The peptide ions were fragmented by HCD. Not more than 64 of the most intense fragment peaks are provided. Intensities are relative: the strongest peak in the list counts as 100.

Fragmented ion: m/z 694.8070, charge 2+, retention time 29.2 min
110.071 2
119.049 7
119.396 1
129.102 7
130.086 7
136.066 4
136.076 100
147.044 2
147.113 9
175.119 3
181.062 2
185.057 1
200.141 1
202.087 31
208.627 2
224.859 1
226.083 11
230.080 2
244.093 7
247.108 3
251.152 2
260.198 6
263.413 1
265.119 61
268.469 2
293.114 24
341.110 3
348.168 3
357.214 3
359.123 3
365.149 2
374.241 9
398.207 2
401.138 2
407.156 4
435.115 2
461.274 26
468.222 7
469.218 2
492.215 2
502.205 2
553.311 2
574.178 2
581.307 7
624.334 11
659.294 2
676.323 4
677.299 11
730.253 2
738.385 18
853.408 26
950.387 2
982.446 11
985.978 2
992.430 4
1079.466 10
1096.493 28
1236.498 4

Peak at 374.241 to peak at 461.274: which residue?
Difference 87.033, in line with serine (S) (residue mass 87.032).

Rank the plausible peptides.
1. YENEDNYSNIK | very strong, 99%

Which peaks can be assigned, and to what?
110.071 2 ?
119.049 7 ?
119.396 1 ?
129.102 7 y1-H2O
130.086 7 y1-NH3
136.066 4 ?
136.076 100 Y immonium
147.044 2 ?
147.113 9 y1
175.119 3 ?
181.062 2 ?
185.057 1 ?
200.141 1 ?
202.087 31 ?
208.627 2 ?
224.859 1 ?
226.083 11 EN-H2O internal
230.080 2 DN internal
244.093 7 EN internal
247.108 3 ?
251.152 2 ?
260.198 6 y2
263.413 1 ?
265.119 61 a2
268.469 2 ?
293.114 24 b2
341.110 3 NED-H2O internal
348.168 3 ?
357.214 3 y3-NH3
359.123 3 NED internal
365.149 2 NYS internal
374.241 9 y3
398.207 2 ?
401.138 2 ?
407.156 4 b3
435.115 2 ?
461.274 26 y4
468.222 7 ?
469.218 2 ?
492.215 2 ?
502.205 2 ?
553.311 2 ?
574.178 2 ?
581.307 7 ?
624.334 11 y5
659.294 2 ?
676.323 4 ?
677.299 11 ?
730.253 2 ?
738.385 18 y6
853.408 26 y7
950.387 2 ?
982.446 11 y8
985.978 2 ?
992.430 4 ?
1079.466 10 y9-NH3
1096.493 28 y9
1236.498 4 ?

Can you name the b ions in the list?
b2 and b3.

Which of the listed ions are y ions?
y1, y2, y3, y4, y5, y6, y7, y8 and y9.

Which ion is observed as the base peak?
The peak at m/z 136.076 is Y immonium: the immonium ion of tyrosine.